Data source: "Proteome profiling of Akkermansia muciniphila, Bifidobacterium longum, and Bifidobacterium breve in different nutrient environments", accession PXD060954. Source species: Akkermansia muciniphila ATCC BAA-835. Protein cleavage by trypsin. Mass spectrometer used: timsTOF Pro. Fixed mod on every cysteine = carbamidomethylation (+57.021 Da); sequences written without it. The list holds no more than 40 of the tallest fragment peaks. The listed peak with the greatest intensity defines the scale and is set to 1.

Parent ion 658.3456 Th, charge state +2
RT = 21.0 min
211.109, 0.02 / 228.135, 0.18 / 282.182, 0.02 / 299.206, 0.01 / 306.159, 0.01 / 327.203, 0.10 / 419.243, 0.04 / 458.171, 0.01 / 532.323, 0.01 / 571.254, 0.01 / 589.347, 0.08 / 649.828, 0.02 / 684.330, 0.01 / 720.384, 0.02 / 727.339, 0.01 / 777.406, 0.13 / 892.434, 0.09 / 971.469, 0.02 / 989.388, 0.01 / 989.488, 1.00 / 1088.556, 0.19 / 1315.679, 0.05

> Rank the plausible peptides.
LNVPDGMGIIMR (very high, 99%)

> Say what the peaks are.
- 211.109: b2-NH3+
- 228.135: b2+
- 299.206: a3+
- 306.159: y2+
- 327.203: b3+
- 419.243: y3+
- 458.171: internal PDGMG
- 532.323: y4+
- 571.254: internal PDGMGI
- 589.347: y5+
- 649.828: parent-NH3++
- 720.384: y6+
- 727.339: b7+
- 777.406: y7+
- 892.434: y8+
- 971.469: y9-H2O+
- 989.488: y9+
- 1088.556: y10+
- 1315.679: parent+

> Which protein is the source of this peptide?
Ribonuclease G (Amuc_0541, B2UP09), residues 172 to 183.

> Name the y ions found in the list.
y2, y3, y4, y5, y6, y7, y8, y9 and y10.